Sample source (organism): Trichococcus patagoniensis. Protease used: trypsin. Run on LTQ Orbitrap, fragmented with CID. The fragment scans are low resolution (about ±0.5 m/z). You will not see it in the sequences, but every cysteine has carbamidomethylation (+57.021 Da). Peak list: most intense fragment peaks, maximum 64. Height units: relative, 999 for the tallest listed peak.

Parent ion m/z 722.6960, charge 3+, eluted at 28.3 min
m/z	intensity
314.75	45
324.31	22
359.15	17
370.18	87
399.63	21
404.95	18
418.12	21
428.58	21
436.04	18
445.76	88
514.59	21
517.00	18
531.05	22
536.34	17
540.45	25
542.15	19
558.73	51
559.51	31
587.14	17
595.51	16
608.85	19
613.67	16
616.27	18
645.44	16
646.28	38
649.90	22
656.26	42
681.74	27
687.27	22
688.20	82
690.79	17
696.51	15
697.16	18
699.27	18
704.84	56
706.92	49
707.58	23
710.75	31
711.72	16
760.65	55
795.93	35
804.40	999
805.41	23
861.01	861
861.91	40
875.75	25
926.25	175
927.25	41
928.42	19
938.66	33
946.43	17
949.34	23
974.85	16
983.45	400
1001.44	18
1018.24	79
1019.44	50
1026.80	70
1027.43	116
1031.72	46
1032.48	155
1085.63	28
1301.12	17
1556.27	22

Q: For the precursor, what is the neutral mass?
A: 2165.066 Da, the result of (m/z minus 1.00728) times 3.

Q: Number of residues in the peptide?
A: Residue count: 19.

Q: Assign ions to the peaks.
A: 760.65 y13^2, 804.40 y14^2, 861.01 y15^2, 926.25 y16^2, 983.45 y17^2, 1027.43 y18^2, 314.75 b3, 445.76 b4

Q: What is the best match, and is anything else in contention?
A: LSNMISETTNEVDTQKLDK [99%]

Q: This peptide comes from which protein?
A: V/A-type H+-transporting ATPase subunit C (C8U37_101252, A0A2T5IRG5), residues 254 to 272.